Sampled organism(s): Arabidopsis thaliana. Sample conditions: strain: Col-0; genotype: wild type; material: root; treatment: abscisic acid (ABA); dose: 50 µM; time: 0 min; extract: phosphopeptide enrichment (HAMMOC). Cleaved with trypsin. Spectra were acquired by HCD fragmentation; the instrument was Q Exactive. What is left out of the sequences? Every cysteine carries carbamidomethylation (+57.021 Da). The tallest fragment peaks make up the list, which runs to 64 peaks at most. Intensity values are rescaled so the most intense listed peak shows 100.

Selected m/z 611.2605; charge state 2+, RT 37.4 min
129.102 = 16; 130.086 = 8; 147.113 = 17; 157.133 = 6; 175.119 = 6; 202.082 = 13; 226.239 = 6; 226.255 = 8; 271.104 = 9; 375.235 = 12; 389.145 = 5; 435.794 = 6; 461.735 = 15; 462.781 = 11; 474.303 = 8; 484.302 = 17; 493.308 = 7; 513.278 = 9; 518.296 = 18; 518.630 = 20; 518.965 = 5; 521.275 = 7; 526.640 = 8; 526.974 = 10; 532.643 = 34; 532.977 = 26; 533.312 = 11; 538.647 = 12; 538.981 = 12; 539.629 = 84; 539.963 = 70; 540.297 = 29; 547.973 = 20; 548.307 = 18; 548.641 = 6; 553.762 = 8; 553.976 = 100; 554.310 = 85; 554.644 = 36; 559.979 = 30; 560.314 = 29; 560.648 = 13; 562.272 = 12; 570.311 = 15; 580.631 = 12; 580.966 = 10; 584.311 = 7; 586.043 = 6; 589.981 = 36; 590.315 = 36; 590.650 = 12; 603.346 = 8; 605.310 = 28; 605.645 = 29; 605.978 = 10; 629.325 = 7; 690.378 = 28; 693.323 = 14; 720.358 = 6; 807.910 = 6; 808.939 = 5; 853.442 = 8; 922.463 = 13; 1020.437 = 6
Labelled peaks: {"y1": 175.119, "b2": 202.082, "b3-H3PO4": 271.104, "y3": 375.235, "y8-H3PO4^2+": 461.735, "y4": 474.303, "prec-H3PO4^2+": 562.272, "y5": 603.346, "y6": 690.378, "y7": 853.442, "y8-H3PO4": 922.463, "y8": 1020.437}
Hits:
1. SNS[Phospho]YSEVTVR, high, 90%
Modifications: phosphorylation on S3 | Elemental formula: C47H77N14O22P | Error: -0.8 ppm | Explained intensity: 12% | Order not fixed by the main ion series: S1-N2, T8-V9